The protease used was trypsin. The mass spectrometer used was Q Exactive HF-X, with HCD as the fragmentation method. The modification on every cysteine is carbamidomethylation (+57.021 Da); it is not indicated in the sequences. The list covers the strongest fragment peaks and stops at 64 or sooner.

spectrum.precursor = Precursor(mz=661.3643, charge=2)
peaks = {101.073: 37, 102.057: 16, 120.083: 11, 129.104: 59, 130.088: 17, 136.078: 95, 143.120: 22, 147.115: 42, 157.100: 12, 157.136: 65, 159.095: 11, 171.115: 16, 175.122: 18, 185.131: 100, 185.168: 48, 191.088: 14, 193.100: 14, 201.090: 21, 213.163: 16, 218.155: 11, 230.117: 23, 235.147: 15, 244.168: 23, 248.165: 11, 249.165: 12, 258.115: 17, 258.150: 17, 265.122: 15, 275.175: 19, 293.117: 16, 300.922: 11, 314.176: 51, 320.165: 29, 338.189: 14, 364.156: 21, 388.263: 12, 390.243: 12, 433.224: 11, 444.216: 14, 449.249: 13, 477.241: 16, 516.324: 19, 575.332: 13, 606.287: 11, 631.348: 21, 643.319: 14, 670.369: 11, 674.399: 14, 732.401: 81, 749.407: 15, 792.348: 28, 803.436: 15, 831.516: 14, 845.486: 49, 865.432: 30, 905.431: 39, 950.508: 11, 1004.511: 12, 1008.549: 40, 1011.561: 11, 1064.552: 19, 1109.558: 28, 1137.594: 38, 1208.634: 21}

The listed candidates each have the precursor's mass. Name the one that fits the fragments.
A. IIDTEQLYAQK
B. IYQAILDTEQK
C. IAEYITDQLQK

The answer is C. Compare the matched b and y ions: 3 for A, 3 for B and 12 for C.

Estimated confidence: 0.99
Annotated peaks:
147.115,y1 +K
275.175,y2 +Q
388.263,y3 +L
516.324,y4 +Q
631.348,y5 +D
732.401,y6 +T
845.486,y7 +I
1008.549,y8 +Y
1137.594,y9 +E
1208.634,y10 +A
185.131,b2 +IA
314.176,b3 +E
477.241,b4 +Y
129.104,y1-H2O
130.088,y1-NH3
258.150,y2-NH3
157.136,a2
449.249,a4
201.090,int. AE
265.122,int. EY-CO
293.117,int. EY
364.156,int. AEY
101.073,Imm-Q
102.057,Imm-E
136.078,Imm-Y
Likely also present: GVYVLADSGEGEK, charge 2, m/z 662.33; its peaks: b2 157.100, b3 320.165, y8 792.348, y9 905.431, y10 1004.511